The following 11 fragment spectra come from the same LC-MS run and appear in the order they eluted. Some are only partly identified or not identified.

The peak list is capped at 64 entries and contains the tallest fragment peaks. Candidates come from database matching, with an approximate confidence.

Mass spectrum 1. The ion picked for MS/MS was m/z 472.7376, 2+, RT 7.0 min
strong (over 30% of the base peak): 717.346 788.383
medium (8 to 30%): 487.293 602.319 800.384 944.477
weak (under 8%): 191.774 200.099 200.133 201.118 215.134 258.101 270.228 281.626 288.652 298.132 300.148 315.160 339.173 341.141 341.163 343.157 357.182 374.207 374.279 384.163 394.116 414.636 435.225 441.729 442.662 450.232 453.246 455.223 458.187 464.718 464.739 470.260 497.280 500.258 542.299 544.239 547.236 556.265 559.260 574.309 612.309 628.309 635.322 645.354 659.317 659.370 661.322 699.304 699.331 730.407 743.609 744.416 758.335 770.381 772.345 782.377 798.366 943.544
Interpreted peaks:
ion	m/z
y3	374.21
y4	487.29
y5	602.32
y6	717.35
y7	788.38
b3	343.16
b4	458.19
b6	699.33
b7	770.38
y3-NH3	357.18
y4-NH3	470.26
a3	315.16
prec	944.48
internal QA	200.10
Putative IDs: {"(+57.02)-VADDIQAR": "85%"}

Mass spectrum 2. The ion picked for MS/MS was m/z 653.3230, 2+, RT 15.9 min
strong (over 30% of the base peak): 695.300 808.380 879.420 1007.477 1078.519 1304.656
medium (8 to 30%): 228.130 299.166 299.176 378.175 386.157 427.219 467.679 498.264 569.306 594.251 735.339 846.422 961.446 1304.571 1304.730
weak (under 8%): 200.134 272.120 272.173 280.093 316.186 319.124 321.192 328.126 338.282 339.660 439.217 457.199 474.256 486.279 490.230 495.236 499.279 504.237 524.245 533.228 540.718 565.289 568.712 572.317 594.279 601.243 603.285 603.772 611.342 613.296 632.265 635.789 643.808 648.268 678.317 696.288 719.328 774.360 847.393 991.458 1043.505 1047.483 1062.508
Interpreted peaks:
ion	m/z
y3	378.18
y5	594.25
y6	695.30
y7	808.38
y8	879.42
y9	1007.48
y9++	504.24
y10	1078.52
b2	228.13
b3	299.18
b4	427.22
b5	498.26
b6	611.34
y9-H2O++	495.24
a2	200.13
Putative IDs: {"(+57.02)-AVAQAITDTAC(+57.02)K": "70%"}

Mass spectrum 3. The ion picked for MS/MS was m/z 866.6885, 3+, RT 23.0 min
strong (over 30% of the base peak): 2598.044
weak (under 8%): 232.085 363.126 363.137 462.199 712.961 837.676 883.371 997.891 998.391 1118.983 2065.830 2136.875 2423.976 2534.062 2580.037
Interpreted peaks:
ion	m/z
y13++	883.37
y15++	997.89
y16	2065.83
y17	2136.88
b4	363.14
b5	462.20
b21	2423.98
y15++ iso1	998.39
Putative IDs: {"SSGMVAADNDERMM(+15.99)HC(+57.02)QNMLER": "30%", "SSGMVAADNDERMMHC(+57.02)QNM(+15.99)LER": "30%", "SSGMVAADNDERM(+15.99)MHC(+57.02)QNMLER": "30%"}

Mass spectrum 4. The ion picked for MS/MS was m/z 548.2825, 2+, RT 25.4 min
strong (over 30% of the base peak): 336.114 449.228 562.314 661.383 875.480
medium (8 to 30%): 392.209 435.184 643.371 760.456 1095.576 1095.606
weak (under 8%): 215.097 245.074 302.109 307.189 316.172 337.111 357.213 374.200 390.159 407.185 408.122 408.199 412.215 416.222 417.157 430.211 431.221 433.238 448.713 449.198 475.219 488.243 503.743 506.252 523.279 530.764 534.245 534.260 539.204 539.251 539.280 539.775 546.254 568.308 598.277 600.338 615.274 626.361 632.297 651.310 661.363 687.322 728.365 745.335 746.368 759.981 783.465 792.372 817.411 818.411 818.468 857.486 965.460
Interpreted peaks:
ion	m/z
y4	392.21
y5	449.23
y6	562.31
y7	661.38
y8	760.46
y9	875.48
b3	336.11
b4	435.18
b5	534.26
y4-H2O	374.20
y5-H2O	431.22
y7-H2O	643.37
y9-H2O	857.49
prec-H2O++	539.28
prec-NH3++	539.78
Putative IDs: {"GYDVVLGTGSK": "99%"}

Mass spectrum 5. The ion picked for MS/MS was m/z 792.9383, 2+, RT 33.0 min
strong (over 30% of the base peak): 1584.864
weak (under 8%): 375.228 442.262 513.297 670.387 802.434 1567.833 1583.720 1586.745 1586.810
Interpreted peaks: none
Putative IDs: not identified

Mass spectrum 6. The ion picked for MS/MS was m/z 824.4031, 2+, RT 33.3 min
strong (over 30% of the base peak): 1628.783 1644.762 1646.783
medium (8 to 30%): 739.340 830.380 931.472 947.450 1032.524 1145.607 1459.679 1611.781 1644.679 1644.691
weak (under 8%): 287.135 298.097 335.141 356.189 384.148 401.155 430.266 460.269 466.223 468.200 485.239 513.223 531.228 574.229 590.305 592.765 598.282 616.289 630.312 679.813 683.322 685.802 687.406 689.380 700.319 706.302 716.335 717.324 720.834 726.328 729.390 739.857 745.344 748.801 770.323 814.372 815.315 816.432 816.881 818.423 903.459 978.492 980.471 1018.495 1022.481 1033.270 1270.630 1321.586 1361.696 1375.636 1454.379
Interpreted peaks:
ion	m/z
y5	590.31
y6	689.38
y7	818.42
y8	947.45
y9	1018.50
y13++	739.34
b6	630.31
b8	830.38
y12-H2O++	679.81
y13-H2O	1459.68
Putative IDs: {"VATTEQAQ(+0.98)EVC(+57.02)AAIR": "80%"}

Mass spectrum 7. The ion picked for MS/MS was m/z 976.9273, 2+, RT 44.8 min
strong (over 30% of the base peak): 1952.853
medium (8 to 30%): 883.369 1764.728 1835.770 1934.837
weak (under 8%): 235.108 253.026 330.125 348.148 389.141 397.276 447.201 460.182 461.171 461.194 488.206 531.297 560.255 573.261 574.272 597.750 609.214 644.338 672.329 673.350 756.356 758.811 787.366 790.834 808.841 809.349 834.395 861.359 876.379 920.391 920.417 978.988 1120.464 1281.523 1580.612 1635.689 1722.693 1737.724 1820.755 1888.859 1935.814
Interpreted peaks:
ion	m/z
y4	447.20
y11	1281.52
y16++	920.39
b4	460.18
b5	573.26
b6	672.33
b7	787.37
b10	1120.46
b14	1635.69
b15	1764.73
b16	1835.77
b14-H2O++	809.35
a6	644.34
prec	1952.85
internal EEA	330.13
Putative IDs: {"IAC(+57.02)DLVDEGM(+15.99)RTEEEAV": "99%"}

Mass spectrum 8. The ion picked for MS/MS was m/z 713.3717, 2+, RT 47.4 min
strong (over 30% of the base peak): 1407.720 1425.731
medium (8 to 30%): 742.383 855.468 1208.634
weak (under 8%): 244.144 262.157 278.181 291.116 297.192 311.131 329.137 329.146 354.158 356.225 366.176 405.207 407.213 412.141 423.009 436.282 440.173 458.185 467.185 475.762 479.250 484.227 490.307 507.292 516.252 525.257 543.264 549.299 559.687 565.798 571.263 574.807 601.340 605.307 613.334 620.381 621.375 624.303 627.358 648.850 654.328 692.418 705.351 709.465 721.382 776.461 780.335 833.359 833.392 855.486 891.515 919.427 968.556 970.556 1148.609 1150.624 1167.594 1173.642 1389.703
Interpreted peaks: none
Putative IDs: no reliable match

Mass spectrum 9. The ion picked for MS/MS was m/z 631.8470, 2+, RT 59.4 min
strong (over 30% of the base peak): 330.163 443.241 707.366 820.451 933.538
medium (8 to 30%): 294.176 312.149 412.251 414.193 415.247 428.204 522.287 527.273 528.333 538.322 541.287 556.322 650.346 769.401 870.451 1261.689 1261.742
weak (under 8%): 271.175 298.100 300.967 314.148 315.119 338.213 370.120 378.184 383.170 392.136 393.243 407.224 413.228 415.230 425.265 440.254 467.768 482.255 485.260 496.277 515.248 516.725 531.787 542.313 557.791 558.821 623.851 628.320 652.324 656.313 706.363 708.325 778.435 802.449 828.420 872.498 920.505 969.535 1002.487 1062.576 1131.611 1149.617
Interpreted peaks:
ion	m/z
y2	294.18
y3	393.24
y4	522.29
y5	650.35
y6	707.37
y7	820.45
y8	933.54
y9	1062.58
y9++	531.79
y10	1149.62
b3	330.16
b4	443.24
b8	870.45
y7-H2O	802.45
b3-H2O	312.15
b5-H2O	538.32
internal LLGQ	412.25
internal GQEV	414.19
Putative IDs: {"LSELLGQEVKF": "99%"}

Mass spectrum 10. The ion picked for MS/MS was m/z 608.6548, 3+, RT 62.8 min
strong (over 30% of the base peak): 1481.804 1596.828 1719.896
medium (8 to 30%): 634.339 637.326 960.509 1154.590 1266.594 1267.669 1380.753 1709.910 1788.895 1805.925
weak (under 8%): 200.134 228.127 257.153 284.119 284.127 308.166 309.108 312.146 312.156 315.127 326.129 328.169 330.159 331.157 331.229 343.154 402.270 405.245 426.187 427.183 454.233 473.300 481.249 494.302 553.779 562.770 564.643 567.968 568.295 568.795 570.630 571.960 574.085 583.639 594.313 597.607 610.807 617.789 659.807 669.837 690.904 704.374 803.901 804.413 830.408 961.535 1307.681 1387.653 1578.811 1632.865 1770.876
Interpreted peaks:
ion	m/z
y3	331.23
y4	402.27
y5	473.30
y9	960.51
y10	1154.59
y11	1267.67
y11++	634.34
y12	1380.75
y13	1481.80
y14	1596.83
y15	1709.91
y10-H2O++	568.80
y14-H2O	1578.81
b3-NH3	326.13
b4-NH3	427.18
Putative IDs: {"NLDTLLH(+57.02)PQFDAAALK": "75%"}

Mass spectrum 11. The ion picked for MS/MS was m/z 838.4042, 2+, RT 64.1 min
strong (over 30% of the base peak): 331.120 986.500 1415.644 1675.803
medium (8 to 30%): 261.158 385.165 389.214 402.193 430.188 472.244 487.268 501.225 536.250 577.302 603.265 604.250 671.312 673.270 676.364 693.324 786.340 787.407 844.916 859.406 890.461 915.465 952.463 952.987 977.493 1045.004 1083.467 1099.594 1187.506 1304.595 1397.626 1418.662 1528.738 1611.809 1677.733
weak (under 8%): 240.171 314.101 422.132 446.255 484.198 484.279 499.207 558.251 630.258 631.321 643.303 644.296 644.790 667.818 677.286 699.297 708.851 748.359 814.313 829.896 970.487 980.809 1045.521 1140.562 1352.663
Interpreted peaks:
ion	m/z
y4	446.26
y5	577.30
y6	676.36
y8	890.46
y9	977.49
y10	1140.56
y11++	644.30
y12	1415.64
y13	1528.74
b2	261.16
b3	389.21
b4	536.25
b6	786.34
y12-H2O	1397.63
prec-NH3++	829.90
prec	1675.80
Putative IDs: {"FIQM(+15.99)YSDVVME(+14.02)VGK": "85%"}

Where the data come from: The protease used was trypsin.